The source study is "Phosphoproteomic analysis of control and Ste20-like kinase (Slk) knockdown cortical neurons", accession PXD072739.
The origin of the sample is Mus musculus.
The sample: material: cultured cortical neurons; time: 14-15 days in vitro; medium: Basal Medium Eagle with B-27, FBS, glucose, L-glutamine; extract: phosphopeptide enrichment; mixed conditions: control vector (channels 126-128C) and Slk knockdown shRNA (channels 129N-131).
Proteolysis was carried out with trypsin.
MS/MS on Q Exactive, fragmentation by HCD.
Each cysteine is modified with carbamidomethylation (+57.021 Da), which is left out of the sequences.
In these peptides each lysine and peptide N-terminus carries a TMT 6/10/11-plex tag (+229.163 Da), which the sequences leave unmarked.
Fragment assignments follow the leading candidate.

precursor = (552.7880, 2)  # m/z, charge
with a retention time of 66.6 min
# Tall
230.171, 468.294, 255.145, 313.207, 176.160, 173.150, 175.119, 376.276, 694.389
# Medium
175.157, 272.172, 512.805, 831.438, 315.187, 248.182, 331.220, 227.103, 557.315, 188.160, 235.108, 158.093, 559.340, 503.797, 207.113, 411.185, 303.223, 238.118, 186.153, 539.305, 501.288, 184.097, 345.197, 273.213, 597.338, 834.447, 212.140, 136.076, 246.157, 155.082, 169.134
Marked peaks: 175.119 = y(1), 272.172 = y(2), 468.294 = y(4), 597.338 = y(5), 694.389 = y(6), 411.185 = b(1), 158.093 = y(1)-NH3, 255.145 = y(2)-NH3, 539.305 = b(3)-H3PO4, 503.797 = p-H3PO4^2, 230.171 = whole tag
Peptide call: T[Phospho]PEPVPR [0.99]
Molecular formula: C43[13C]4H79N11[15N]O16P | Precursor error: +3.2 ppm | Explained intensity: 46% | Cleavages seen: 5 of 6